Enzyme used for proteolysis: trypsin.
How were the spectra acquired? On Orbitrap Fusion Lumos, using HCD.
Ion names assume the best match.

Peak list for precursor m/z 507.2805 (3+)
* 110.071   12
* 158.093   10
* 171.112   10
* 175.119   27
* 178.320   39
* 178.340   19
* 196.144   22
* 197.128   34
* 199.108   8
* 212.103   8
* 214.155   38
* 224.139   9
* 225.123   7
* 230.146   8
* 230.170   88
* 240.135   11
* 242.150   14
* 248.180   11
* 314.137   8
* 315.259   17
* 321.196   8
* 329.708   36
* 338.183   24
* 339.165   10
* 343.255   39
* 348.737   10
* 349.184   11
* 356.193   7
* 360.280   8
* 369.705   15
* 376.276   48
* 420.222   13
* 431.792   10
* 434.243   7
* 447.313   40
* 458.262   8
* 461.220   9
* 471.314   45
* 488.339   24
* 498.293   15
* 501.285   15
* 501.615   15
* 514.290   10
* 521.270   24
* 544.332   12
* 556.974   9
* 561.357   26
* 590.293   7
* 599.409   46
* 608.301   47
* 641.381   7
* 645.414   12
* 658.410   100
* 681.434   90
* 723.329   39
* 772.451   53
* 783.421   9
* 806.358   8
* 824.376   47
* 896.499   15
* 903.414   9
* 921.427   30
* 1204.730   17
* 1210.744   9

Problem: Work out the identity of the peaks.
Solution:
m/z 230.170: tag ion
m/z 824.376: y8
m/z 608.301: y6
m/z 599.409: b3
m/z 723.329: y7
m/z 214.155: a2
m/z 921.427: y9
m/z 175.119: y1
m/z 521.270: y5
m/z 242.150: b2
m/z 420.222: y4
m/z 349.184: y3
m/z 348.737: b4^2+
m/z 158.093: y1-NH3
m/z 224.139: b2-H2O
m/z 461.220: y9^2+
m/z 903.414: y9-H2O
m/z 806.358: y8-H2O
m/z 314.137: internal PTD
m/z 225.123: b2-NH3
m/z 590.293: y6-H2O

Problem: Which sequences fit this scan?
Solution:
1. LQK(tmt)PTDSTASSR (99%)